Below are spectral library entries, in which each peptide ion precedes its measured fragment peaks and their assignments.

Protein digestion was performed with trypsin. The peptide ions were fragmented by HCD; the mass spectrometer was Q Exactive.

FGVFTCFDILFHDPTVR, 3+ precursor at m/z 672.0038
1212.630(4) "y10"
1046.545(5)
984.529(13) "y8"
871.442(19) "y7"
855.919(4) "y14++"
817.445(7)
782.385(5) "y13++"
732.363(4)
724.375(15) "y6"
711.428(5)
704.360(10)
680.355(4) "y11++"
614.228(4)
598.344(4)
587.315(9) "y5"
580.244(5)
518.283(6)
485.261(5)
472.288(100) "y4"
469.303(6)
467.160(10) "int(TCFD)"
455.260(4) "y4-NH3"
454.278(5) "y4-H2O"
436.224(4) "y7++"
400.162(5) "int(FHD)"
389.239(6)
366.112(12) "int(CFD)"
362.690(10) "y6++"
356.218(18)
342.202(5) "int(DIL)"
334.122(8)
304.165(14) "b3"
263.103(6) "int(FD)"
259.144(8)
258.145(4)
253.093(6) "int(HD)"
249.123(10) "int(FT)"
243.134(20)
242.150(5)
231.113(8) "int(FT-H2O)"
230.114(5)
228.134(6) "y4-NH3++"
227.175(15) "int(IL)"
225.123(4)
221.128(7) "int(FT-CO)"
219.149(7)
215.139(16)
213.160(4)
205.097(42) "b2"
205.064(7) "int(TC)"
201.123(7) "int(TV)"
199.181(25) "int(IL-CO)"
197.129(8)
187.108(5)
187.054(5) "int(TC-H2O)"
185.165(7)
183.149(8)
177.102(13) "a2"
177.069(4) "int(TC-CO)"
176.107(7)
175.119(15) "y1"
169.134(4)
159.092(11)
147.113(8)
Probability correct: 0.99